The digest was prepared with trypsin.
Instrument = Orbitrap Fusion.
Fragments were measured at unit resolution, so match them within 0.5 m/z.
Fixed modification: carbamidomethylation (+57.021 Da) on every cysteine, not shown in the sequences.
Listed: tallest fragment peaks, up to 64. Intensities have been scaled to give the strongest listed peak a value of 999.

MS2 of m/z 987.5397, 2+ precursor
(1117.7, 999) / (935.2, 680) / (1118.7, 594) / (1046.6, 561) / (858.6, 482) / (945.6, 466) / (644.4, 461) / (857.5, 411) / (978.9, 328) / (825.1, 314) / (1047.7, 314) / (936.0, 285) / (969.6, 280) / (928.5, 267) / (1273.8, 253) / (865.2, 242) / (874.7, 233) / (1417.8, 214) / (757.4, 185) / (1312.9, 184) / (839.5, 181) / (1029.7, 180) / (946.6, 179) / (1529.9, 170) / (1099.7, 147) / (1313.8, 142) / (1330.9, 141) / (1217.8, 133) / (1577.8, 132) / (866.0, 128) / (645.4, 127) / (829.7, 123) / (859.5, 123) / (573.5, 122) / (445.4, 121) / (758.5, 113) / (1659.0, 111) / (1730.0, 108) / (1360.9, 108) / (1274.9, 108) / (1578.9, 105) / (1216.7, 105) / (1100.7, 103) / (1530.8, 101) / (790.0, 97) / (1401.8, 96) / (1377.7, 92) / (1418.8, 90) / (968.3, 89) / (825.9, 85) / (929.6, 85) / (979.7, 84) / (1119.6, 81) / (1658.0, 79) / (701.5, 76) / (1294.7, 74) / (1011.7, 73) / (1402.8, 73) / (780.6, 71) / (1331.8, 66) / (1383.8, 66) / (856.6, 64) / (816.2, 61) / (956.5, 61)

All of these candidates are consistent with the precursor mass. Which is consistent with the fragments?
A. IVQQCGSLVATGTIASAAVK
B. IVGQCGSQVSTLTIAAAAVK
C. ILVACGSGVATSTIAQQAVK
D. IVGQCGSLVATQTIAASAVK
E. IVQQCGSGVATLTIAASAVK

Option: C; peptide: ILVACGSGVATSTIAQQAVK. Matches among the b and y ions: 2 for A, 5 for B, 24 for C, 1 for D and 3 for E.

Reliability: high
Ion assignments: 445.4 (y4) | 573.5 (y5 +Q) | 644.4 (y6 +A) | 757.4 (y7 +I) | 858.6 (y8 +T) | 945.6 (y9 +S) | 1046.6 (y10 +T) | 1117.7 (y11 +A) | 1216.7 (y12 +V) | 1273.8 (y13 +G) | 1360.9 (y14 +S) | 1417.8 (y15 +G) | 1577.8 (y16 +C) | 825.1 (y17²⁺ +A) | 874.7 (y18²⁺ +V) | 701.5 (b7) | 857.5 (b9 +GV) | 928.5 (b10 +A) | 1217.8 (b13 +TST) | 1330.9 (b14 +I) | 1401.8 (b15 +A) | 1529.9 (b16 +Q) | 1658.0 (b17 +Q) | 1099.7 (y11-H2O) | 780.6 (y16-H2O²⁺) | 816.2 (y17-H2O²⁺) | 1730.0 (y18-H2O) | 839.5 (b9-H2O) | 1011.7 (b11-H2O) | 1383.8 (b15-H2O) | 1029.7 (b11 or y10-NH3) | 978.9 (p-H2O²⁺) | 645.4 (y6 iso1) | 859.5 (y8 iso1) | 929.6 (b10 iso1) | 946.6 (y9 iso1) | 1047.7 (y10 iso1) | 1100.7 (y11-H2O iso1) | 1118.7 (y11 iso1) | 1274.9 (y13 iso1) | 1331.8 (b14 iso1) | 1402.8 (b15 iso1) | 1418.8 (y15 iso1) | 1530.8 (b16 iso1) | 1578.9 (y16 iso1)